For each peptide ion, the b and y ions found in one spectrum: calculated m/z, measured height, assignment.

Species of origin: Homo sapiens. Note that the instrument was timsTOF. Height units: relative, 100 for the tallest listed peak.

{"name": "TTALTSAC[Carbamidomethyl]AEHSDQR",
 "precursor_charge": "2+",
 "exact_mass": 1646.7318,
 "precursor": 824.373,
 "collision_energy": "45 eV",
 "peakList": [[303.178, 100, "y2"], [387.224, 31, "b4"], [488.271, 37, "b5"], [505.237, 34, "y4"], [642.295, 28, "y5"], [646.341, 34, "b7"], [771.338, 45, "y6"], [842.375, 12, "y7"], [1002.406, 41, "y8"], [1073.443, 36, "y9"], [1160.475, 67, "y10"], [1230.542, 25, "b12"], [1261.523, 38, "y11"], [1374.607, 10, "y12"], [1445.644, 12, "y13"]]}

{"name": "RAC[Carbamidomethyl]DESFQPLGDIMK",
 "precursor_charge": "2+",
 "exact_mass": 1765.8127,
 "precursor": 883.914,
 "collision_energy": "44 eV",
 "peakList": [[278.153, 61, "y2"], [391.237, 54, "y3"], [503.203, 43, "b4"], [719.278, 50, "b6"], [773.423, 10, "y7"], [866.346, 26, "b7"], [994.405, 67, "b8"], [1264.624, 100, "y11"], [1376.590, 42, "b12"]]}

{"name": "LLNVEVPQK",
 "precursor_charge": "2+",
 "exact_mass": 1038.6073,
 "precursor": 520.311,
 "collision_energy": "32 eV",
 "peakList": [[275.171, 71, "y2"], [372.224, 60, "y3"], [569.329, 46, "b5"], [765.451, 100, "b7"], [813.446, 24, "y7"], [893.509, 34, "b8"], [926.531, 37, "y8"]]}

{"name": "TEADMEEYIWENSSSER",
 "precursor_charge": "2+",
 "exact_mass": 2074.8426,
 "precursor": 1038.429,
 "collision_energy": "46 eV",
 "peakList": [[302.135, 33, "b3"], [391.194, 48, "y3"], [417.162, 75, "b4"], [548.202, 36, "b5"], [565.258, 100, "y5"], [677.245, 31, "b6"], [679.301, 93, "y6"], [806.287, 40, "b7"], [808.343, 63, "y7"], [969.351, 87, "b8"], [994.422, 93, "y8"], [1082.435, 23, "b9"], [1107.506, 41, "y9"], [1268.514, 45, "b10"], [1270.570, 38, "y10"], [1399.612, 34, "y11"]]}

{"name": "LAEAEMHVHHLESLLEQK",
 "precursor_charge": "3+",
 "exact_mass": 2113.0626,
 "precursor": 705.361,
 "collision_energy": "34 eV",
 "peakList": [[385.208, 35, "b4"], [404.214, 10, "y3"], [548.803, 100, "y9(2+)"], [699.335, 59, "b12(2+)"], [717.414, 28, "y6"], [735.397, 37, "y12(2+)"], [782.350, 16, "b7"], [800.917, 59, "y13(2+)"], [846.457, 26, "y7"], [855.935, 46, "b15(2+)"], [865.438, 33, "y14(2+)"], [900.957, 45, "y15(2+)"], [959.541, 29, "y8"], [965.478, 31, "y16(2+)"], [1000.997, 35, "y17(2+)"], [1018.477, 34, "b9"], [1096.600, 29, "y9"], [1233.659, 42, "y10"]]}

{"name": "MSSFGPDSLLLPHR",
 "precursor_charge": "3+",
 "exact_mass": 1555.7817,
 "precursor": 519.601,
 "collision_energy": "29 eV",
 "peakList": [[409.231, 100, "y3"], [522.315, 28, "y4"], [635.399, 20, "y5"], [722.281, 24, "b7"], [950.542, 70, "y8"], [1047.595, 36, "y9"]]}

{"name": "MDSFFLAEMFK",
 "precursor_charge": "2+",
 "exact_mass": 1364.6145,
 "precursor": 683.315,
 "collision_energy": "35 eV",
 "peakList": [[247.075, 48, "b2"], [294.181, 42, "y2"], [334.107, 94, "b3"], [425.222, 39, "y3"], [554.264, 35, "y4"], [625.301, 100, "y5"], [738.385, 23, "y6"], [885.454, 47, "y7"], [941.407, 42, "b8"], [1032.522, 49, "y8"], [1119.554, 45, "y9"], [1234.581, 54, "y10"]]}

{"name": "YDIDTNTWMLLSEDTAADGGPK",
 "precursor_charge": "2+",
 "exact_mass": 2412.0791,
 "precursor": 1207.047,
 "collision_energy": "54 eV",
 "peakList": [[473.235, 100, "y5"], [544.273, 99, "y6"], [716.357, 66, "y8"], [823.347, 60, "b7"], [831.384, 23, "y9"], [960.427, 44, "y10"], [1009.426, 66, "b8"], [1047.459, 54, "y11"], [1160.543, 43, "y12"], [1273.627, 12, "y13"]]}

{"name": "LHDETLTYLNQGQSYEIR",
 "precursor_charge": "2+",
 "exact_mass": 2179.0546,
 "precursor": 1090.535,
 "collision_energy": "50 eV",
 "peakList": [[251.150, 55, "b2"], [366.177, 83, "b3"], [495.220, 67, "b4"], [580.309, 81, "y4"], [596.267, 71, "b5"], [667.341, 63, "y5"], [709.352, 83, "b6"], [795.400, 100, "y6"], [810.399, 100, "b7"], [852.421, 61, "y7"], [973.463, 26, "b8"], [980.480, 42, "y8"], [1086.547, 40, "b9"], [1094.522, 12, "y9"], [1207.607, 67, "y10"], [1685.849, 44, "y14"]]}

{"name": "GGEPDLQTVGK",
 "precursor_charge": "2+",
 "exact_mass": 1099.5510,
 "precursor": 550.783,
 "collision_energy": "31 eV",
 "peakList": [[341.146, 84, "b4"], [404.250, 72, "y4"], [532.309, 56, "y5"], [645.393, 49, "y6"], [697.315, 59, "b7"], [760.420, 39, "y7"], [857.473, 74, "y8"], [897.431, 100, "b9"]]}

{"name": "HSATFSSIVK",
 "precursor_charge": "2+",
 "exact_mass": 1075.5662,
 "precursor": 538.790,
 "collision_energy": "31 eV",
 "peakList": [[225.098, 83, "b2"], [246.181, 75, "y2"], [296.135, 83, "b3"], [397.183, 32, "b4"], [446.297, 56, "y4"], [533.329, 38, "y5"], [544.251, 67, "b5"], [631.283, 26, "b6"], [680.398, 56, "y6"], [718.315, 57, "b7"], [781.445, 38, "y7"], [831.400, 44, "b8"], [852.483, 16, "y8"], [930.468, 39, "b9"], [939.515, 100, "y9"]]}

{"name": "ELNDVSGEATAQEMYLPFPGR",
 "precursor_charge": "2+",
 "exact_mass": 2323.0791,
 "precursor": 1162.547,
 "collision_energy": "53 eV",
 "peakList": [[329.193, 49, "y3"], [571.272, 44, "b5"], [573.314, 68, "y5"], [658.304, 55, "b6"], [686.398, 57, "y6"], [715.326, 50, "b7"], [915.405, 44, "b9"], [1109.545, 100, "y9"]]}

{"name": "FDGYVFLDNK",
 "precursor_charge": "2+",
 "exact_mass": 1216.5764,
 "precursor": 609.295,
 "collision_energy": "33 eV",
 "peakList": [[261.156, 72, "y2"], [320.124, 55, "b3"], [376.183, 52, "y3"], [483.187, 74, "b4"], [489.267, 48, "y4"], [582.256, 72, "b5"], [636.335, 53, "y5"], [735.404, 100, "y6"], [898.467, 15, "y7"], [955.488, 68, "y8"], [1070.515, 55, "y9"]]}